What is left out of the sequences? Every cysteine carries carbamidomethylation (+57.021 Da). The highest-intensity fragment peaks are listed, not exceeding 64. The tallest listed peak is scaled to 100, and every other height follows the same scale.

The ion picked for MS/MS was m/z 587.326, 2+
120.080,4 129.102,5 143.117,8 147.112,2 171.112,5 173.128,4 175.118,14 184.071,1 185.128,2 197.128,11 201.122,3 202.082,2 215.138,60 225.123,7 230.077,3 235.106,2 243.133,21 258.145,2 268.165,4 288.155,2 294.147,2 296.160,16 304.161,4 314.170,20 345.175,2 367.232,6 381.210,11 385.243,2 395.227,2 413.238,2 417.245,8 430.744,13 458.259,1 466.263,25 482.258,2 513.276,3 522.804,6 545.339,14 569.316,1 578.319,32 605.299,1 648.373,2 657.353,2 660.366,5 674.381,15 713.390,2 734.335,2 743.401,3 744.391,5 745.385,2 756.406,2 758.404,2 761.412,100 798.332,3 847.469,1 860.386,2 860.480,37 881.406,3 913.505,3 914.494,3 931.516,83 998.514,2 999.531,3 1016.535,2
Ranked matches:
  EIAVSEKLER, probability 99%
Modifications: none; Elemental formula: C50H88N14O18; Calculated monoisotopic mass: 1172.6401 Da; Share of listed intensity explained: 86%; Source protein: Hypothetical lipoprotein (Fjoh_4082, A5FCI3); Location: 509-518; Measured neutral mass: 1172.637 Da; Residues whose order the peaks leave open: none
Identified fragments: internal-AV-28 at 143.117, internal-AV at 171.112, y1 at 175.118, internal-IA at 185.128, a2 at 215.138, b2-18 at 225.123, b2 at 243.133, internal-EK at 258.145, b3-18 at 296.160, y2 at 304.161, b3 at 314.170, internal-SEK at 345.175, y6^2 at 381.210, a4 at 385.243, b4-18 at 395.227, b4 at 413.238, y3 at 417.245, y7^2 at 430.744, internal-SEKL at 458.259, y8^2 at 466.263, b5-18 at 482.258, y9^2 at 522.804, y4 at 545.339, prec-18^2 at 578.319, y5-17 at 657.353, y5 at 674.381, y6-18 at 743.401, y6-17 at 744.391, y6 at 761.412, y7 at 860.480, y8-18 at 913.505, y8-17 at 914.494, y8 at 931.516, b9 at 999.531

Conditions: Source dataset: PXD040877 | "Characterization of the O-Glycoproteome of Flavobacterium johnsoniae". Material from Flavobacterium johnsoniae UW101 was analysed. Protease: trypsin. Recorded on Orbitrap Fusion Lumos.